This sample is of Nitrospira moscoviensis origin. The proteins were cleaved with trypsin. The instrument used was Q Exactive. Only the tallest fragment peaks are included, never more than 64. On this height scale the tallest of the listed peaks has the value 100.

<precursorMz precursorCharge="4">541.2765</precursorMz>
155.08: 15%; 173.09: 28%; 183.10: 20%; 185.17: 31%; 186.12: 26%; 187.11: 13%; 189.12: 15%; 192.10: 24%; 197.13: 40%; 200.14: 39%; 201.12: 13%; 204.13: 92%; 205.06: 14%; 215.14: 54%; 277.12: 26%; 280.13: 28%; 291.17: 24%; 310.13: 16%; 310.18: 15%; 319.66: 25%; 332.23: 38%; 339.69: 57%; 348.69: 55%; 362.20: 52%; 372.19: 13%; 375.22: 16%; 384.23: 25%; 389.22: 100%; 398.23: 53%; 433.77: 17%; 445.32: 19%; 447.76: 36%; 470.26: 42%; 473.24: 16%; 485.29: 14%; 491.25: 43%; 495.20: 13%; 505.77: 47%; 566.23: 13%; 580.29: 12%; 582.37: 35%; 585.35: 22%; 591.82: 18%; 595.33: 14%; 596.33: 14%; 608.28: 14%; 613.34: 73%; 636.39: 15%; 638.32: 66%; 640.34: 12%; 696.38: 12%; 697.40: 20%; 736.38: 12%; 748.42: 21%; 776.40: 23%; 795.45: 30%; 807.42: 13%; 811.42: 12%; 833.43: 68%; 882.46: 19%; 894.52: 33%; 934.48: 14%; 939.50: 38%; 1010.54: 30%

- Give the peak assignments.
  y2-H2O (186.12), y2-NH3 (187.11), a2 (200.14), y2 (204.13), y3 (332.23), b3 (384.23), y4 (445.32), y9(2+) (470.26), b4 (485.29), y10(2+) (505.77), y5 (582.37), a5 (585.35), y12(2+) (591.82), b5-H2O (595.33), b5 (613.34), y6 (697.40), a6 (748.42), b6 (776.40), b7 (833.43), y9 (939.50), y10 (1010.54)

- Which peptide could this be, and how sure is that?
  1. NLRTQYGM[+15.9949]TAAGGQDHLKGK | 0.99

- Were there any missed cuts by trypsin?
  The missed-cleavage count is 2, with no cut after R3 and K18.